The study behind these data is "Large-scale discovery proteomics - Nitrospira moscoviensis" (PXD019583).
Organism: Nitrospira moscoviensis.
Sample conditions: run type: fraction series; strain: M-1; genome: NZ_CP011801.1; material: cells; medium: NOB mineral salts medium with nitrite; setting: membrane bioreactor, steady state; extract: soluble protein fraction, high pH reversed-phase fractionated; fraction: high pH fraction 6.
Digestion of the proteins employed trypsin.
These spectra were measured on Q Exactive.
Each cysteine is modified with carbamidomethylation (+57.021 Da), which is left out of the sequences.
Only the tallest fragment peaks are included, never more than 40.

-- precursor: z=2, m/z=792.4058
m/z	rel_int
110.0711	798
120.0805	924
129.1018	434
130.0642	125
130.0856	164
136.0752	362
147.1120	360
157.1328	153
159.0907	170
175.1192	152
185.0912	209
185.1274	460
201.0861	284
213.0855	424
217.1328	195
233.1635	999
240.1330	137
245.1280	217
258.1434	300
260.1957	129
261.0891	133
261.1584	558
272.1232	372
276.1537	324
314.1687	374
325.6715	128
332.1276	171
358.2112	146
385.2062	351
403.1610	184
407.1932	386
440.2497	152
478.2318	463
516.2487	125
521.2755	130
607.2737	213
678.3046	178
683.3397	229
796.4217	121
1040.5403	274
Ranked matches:
1. FIAPDPFIYMEIK	firm
Calculated mass: 1582.8105 Da
Matched intensity: 40%
Cleavages seen: 6 of 12
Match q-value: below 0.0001
Observed mass: 1582.797 Da
Fragment matches:
233.1635,a2
120.0805,F immonium
261.1584,b2
129.1018,y1-H2O
136.0752,Y immonium
147.1120,y1
1040.5403,y8
683.3397,y5
130.0856,y1-NH3
358.2112,int(PFI)
521.2755,int(PFIY)
260.1957,y2
796.4217,y6